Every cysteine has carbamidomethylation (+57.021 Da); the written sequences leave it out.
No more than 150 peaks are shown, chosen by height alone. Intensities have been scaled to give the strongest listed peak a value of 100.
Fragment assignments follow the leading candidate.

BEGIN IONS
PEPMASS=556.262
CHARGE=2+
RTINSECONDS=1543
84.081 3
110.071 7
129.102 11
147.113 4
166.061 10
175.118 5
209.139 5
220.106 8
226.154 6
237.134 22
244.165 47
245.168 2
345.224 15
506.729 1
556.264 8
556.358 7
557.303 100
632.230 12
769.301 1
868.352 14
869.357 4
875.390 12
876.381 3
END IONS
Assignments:
147.113 → y1 +K
244.165 → y2 +P
875.390 → y7
506.729 → y8(2+) +H
237.134 → b2 +VH
868.352 → b7
129.102 → y1-H2O
226.154 → y2-H2O
209.139 → a2
556.264 → precursor(2+)
84.081 → immonium K-NH3
110.071 → immonium H
245.168 → y2 13C
869.357 → b7 13C
Best match: VHSYEHDPK
Assignment confidence: 0.99
Modified residues: none; Formula: C49H70N14O16; Share of listed intensity explained: 48%; Cleavages seen: 4 of 8; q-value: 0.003; Protein: Cys-tRNA(Pro)/Cys-tRNA(Cys) deacylase (ybaK, Q88NX6); Organism: Pseudomonas putida; Observed mass: 1110.509 Da

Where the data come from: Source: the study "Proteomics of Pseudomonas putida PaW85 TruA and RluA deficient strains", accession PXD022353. Sample origin: Pseudomonas putida KT2440. Sample conditions: strain: PaW85 (KT2440 isogenic); material: whole cells; genotype: rluA deletion; medium: M9 glucose + casamino acids; time: mid-log phase. The proteins underwent trypsin digestion. The peptides were measured on LTQ Orbitrap XL.